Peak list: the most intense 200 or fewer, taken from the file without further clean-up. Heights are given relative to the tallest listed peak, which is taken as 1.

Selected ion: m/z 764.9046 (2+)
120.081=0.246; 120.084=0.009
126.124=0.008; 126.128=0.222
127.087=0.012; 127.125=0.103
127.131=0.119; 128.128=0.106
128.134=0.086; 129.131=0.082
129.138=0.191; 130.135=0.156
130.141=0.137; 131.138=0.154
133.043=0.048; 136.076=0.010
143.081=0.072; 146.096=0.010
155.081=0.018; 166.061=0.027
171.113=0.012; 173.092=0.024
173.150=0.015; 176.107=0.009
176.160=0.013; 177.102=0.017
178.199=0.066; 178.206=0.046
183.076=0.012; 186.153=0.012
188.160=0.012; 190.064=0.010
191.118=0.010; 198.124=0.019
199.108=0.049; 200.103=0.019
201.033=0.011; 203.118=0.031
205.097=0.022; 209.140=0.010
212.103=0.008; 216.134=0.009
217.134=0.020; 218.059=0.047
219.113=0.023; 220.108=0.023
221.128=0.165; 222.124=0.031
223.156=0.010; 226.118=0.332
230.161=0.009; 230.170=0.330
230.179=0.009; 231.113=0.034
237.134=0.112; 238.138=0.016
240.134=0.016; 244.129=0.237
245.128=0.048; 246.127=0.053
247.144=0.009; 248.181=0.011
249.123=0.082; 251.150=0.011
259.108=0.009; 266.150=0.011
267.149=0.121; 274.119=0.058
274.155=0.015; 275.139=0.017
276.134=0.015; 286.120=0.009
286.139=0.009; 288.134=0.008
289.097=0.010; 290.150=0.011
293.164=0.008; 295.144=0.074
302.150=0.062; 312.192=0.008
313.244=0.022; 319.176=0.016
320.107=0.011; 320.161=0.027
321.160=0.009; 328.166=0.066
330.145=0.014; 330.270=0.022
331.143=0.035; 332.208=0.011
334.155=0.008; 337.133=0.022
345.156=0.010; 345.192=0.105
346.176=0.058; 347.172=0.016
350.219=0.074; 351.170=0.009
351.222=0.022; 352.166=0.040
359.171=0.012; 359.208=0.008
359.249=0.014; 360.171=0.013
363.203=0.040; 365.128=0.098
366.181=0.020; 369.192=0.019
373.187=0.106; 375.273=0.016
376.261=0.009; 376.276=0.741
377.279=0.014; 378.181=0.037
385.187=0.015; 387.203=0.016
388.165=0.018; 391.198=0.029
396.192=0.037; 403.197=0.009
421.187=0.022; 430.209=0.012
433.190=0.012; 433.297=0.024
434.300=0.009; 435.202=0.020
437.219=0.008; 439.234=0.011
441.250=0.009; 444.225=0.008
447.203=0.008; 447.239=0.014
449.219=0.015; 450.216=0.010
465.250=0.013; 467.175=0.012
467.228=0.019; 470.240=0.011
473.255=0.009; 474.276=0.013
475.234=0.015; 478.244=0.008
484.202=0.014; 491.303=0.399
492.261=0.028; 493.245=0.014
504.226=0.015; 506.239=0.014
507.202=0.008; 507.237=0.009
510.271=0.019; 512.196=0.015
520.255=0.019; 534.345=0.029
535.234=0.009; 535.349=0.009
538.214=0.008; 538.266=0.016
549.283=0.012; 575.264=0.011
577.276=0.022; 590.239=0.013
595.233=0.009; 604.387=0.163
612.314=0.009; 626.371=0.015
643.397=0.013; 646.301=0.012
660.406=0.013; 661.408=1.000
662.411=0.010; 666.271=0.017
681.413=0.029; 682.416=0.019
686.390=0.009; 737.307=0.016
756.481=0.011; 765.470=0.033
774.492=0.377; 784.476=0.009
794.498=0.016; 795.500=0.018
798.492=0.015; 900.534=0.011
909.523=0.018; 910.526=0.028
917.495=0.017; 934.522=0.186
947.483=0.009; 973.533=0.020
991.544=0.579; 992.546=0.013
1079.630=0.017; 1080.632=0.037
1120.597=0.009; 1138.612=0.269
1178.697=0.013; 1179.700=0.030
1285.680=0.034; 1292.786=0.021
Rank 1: AATFFGC(+57.02)IGIDK(+229.16)
Reliability: near certain, 99%
Formula: C67[13C]4H110N15[15N]O19S
Monoisotopic mass: 1527.7958 Da
Matched intensity: 77%
Backbone bonds with an ion: 10 of 11
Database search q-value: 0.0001
Protein match: Adenosine kinase (Adk, P55264)
Residues: 99-110
Protein's organism: Mus musculus
Measured neutral mass: 1527.795 Da
Marked peaks: 120.081 Imm-F | 126.124 tag reporter | 126.128 tag reporter | 127.125 tag reporter | 127.131 tag reporter | 128.128 tag reporter | 128.134 tag reporter | 129.131 tag reporter | 129.138 tag reporter | 130.135 tag reporter | 130.141 tag reporter | 131.138 tag reporter | 133.043 Imm-C(cam) | 143.081 b2 | 155.081 int AT-18 | 171.113 int IG | 173.092 int AT | 177.102 int FG-28 | 190.064 int GC(+57.02)-28 | 205.097 int FG | 216.134 a3 | 218.059 int GC(+57.02) | 221.128 int TF-28 | 226.118 b3-18 | 230.170 cleaved tag | 231.113 int TF-18 | 244.129 b3 | 246.127 int C(+57.02)I-28 | 249.123 int TF | 267.149 int FF-28 | 274.119 int C(+57.02)I | 286.139 int GID | 295.144 int FF | 302.150 int ATF-18 | 320.161 int ATF | 331.143 int GC(+57.02)I | 352.166 int FFG | 359.249 y1-17 | 363.203 a4 | 365.128 int FGC(+57.02) | 373.187 b4-18 | 376.276 y1 | 377.279 y1+i | 378.181 int TFF-18 | 388.165 int GC(+57.02)IG | 391.198 b4 | 396.192 int TFF | 444.225 int C(+57.02)IGI | 467.228 int ATFF | 474.276 y2-17 | 491.303 y2 | 510.271 a5 | 512.196 int FFGC(+57.02) | 520.255 b5-18 | 538.266 b5 | 577.276 b6-18 | 604.387 y3 | 643.397 y4-18 | 661.408 y4 | 662.411 y4+i | 737.307 b7-18 | 756.481 y5-18 | 774.492 y5 | 917.495 y6-17 | 934.522 y6 | 973.533 y7-18 | 991.544 y7 | 992.546 y7+i | 1120.597 y8-18 | 1138.612 y8 | 1285.680 y9

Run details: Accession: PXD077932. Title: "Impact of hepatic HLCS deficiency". Material from Mus musculus was analysed. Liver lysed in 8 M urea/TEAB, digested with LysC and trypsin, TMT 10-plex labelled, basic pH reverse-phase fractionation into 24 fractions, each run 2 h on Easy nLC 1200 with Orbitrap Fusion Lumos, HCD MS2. Sample details: run type: fraction series; material: liver; genotype: Hlcs floxed; time: 24 h fasted; tmt mix: eGFP-injected control and iCre-injected Hlcs liver knockout; fraction: 7. Protease used: trypsin. Run on Orbitrap Fusion Lumos, fragmented with HCD.